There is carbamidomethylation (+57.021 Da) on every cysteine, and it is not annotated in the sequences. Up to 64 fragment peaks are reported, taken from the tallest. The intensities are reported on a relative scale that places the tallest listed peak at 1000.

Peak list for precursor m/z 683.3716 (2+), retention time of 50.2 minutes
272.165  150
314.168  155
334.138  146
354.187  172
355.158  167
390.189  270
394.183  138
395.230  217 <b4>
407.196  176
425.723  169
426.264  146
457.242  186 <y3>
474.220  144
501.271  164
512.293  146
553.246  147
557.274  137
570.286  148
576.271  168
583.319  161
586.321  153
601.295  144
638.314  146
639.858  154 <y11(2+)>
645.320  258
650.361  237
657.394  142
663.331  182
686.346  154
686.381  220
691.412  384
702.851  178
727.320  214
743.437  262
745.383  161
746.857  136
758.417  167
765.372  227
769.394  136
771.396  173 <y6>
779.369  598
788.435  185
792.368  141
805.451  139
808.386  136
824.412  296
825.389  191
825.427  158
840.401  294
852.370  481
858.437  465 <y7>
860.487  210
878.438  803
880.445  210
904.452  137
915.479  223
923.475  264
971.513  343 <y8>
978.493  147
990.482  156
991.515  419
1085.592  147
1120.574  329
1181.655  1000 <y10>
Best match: SPPLLSSNLYFK [99%]
Elemental formula: C65H100N14O18; Theoretical neutral mass: 1364.7340 Da; Intensity explained: 17%; Backbone bonds with an ion: 6 of 11; Observed mass: 1364.729 Da; Order not shown by the fragments: P3-L4, S7-L9, Y10-K12

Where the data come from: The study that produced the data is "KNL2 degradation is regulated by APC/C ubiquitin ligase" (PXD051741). The sample comes from Arabidopsis thaliana. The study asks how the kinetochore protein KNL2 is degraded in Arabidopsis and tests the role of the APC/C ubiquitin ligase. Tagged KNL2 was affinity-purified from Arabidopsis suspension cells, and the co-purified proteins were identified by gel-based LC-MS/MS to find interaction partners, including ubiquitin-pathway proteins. The sample: extract: IgG bead affinity purification, in-gel tryptic digest. The digest was prepared with trypsin. Analysis was carried out on maXis.